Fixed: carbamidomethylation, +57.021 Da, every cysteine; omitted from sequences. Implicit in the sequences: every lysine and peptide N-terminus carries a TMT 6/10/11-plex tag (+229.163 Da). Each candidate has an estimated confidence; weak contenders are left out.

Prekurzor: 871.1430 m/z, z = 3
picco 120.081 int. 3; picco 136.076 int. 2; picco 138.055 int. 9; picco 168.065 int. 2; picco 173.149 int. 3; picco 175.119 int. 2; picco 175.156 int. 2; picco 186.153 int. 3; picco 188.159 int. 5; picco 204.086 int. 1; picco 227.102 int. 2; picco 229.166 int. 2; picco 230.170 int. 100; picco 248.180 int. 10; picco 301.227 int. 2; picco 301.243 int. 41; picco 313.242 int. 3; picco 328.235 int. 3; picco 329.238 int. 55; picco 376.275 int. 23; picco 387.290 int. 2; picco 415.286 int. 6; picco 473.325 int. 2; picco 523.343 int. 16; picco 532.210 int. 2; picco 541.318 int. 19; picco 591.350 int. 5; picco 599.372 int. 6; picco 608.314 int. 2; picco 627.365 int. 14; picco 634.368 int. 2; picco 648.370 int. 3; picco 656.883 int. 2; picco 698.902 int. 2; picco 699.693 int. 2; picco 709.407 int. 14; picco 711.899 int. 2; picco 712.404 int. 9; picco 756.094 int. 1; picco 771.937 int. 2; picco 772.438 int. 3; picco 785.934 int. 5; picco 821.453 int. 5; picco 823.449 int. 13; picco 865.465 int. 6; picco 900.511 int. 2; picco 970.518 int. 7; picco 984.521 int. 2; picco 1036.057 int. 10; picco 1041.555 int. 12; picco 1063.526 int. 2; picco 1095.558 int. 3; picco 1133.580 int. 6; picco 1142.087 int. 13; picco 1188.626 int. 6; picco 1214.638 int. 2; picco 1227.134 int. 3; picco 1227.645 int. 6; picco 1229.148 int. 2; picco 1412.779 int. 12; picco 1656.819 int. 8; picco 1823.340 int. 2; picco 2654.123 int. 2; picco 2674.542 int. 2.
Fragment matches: 376.275 y1 | 523.343 y2 | 709.407 y4 | 823.449 y5 | 970.518 y6 | 1041.555 y7 | 1188.626 y8 | 1656.819 y12 | 1036.057 y14++ | 1142.087 y16++ | 329.238 b1 | 541.318 b3 | 591.350 b7++ | 648.370 b8++ | 712.404 b9++ | 785.934 b10++ | 821.453 b11++ | 1133.580 y16-NH3++ | 301.243 a1 | 865.465 p-NH3+++ | 227.102 int PE | 387.290 int GK-CO | 415.286 int GK | 627.365 int PDGK | 120.081 imm F | 230.170 tag ion
Peptide: VPDGKPENQFAFNGEFK
P(correct): 0.99
Also possible: -
Molecular formula: C112[13C]12H186N25[15N]3O33; Theoretical neutral mass: 2610.4051 Da; Matched intensity: 78%; Cleavages seen: 12 of 16; From protein: Inorganic pyrophosphatase 2, mitochondrial (PPA2, Q9H2U2); Residues: 243-259; Precursor neutral mass: 2610.407 Da; Order not fixed by the main ion series: P2-D3, G4-K5, P6-E7, G14-E15

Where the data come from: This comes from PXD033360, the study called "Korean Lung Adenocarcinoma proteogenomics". organism=Homo sapiens. Experimental condition: material: lung tissue; clinical group: never-smoker lung adenocarcinoma without EGFR or ALK alteration; extract: tryptic peptides, high-pH reversed-phase fraction, global proteome; fraction: 22. Digestion: trypsin. The measurements used Q Exactive as the mass spectrometer and HCD for fragmentation.